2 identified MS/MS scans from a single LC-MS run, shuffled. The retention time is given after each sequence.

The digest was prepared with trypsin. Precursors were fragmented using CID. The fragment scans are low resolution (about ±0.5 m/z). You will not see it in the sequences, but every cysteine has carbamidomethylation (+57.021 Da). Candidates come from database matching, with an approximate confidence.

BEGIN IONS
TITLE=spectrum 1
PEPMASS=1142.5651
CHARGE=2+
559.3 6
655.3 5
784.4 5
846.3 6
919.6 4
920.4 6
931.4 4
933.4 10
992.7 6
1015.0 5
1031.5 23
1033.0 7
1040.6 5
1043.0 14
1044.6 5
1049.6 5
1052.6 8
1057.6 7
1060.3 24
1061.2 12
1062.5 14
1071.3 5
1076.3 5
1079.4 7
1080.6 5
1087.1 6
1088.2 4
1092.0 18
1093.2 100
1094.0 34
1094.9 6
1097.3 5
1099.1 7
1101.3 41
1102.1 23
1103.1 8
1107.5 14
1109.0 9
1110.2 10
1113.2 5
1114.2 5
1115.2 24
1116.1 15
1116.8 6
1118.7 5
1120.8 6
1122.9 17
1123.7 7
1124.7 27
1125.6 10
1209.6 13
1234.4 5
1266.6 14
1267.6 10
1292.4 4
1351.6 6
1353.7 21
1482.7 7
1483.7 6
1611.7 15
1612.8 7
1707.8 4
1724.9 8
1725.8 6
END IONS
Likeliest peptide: SVSSAQIEESGFESSTVADILK
Confidence: confident, 99%
Peak assignments: y5 = 559.3; y8 +STV = 846.3; y9 +S = 933.4; y10 +E = 1062.5; y11 +F = 1209.6; y12 +G = 1266.6; y13 +S = 1353.7; y14 +E = 1482.7; y15 +E = 1611.7; y16 +I = 1724.9; y20++ = 1049.6; y21++ +V = 1099.1; b9 = 931.4; b13 = 1351.6; b7-H2O = 655.3; b8-H2O = 784.4; y12 M+1 = 1267.6; y14 M+1 = 1483.7; y15 M+1 = 1612.8
Eluted at 71.6 min

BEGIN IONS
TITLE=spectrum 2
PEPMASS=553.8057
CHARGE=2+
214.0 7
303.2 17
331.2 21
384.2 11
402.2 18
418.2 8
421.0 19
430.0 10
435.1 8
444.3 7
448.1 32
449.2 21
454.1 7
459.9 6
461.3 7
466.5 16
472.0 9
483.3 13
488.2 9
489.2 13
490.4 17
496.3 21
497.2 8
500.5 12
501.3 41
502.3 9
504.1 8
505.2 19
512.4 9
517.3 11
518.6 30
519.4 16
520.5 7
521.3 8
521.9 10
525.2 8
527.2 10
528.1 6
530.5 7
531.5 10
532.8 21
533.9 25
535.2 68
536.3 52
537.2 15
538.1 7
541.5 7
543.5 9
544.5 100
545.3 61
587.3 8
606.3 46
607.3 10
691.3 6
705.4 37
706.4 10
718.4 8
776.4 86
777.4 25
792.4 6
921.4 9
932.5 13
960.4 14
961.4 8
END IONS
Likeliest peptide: SSGVAVTSTAVK
Confidence: confident, 99%
Peak assignments: y4 = 418.2; y5 +S = 505.2; y6 +T = 606.3; y7 +V = 705.4; y8 +A = 776.4; y10 +GV = 932.5; b4 = 331.2; b5 +A = 402.2; b6 +V = 501.3; b11 = 960.4; b3-H2O = 214.0; b5-H2O = 384.2; b6-H2O = 483.3; a4 = 303.2; prec-H2O++ = 544.5; b6 M+1 = 502.3; y6 M+1 = 607.3; y7 M+1 = 706.4; y8 M+1 = 777.4; b11 M+1 = 961.4
Eluted at 23.9 min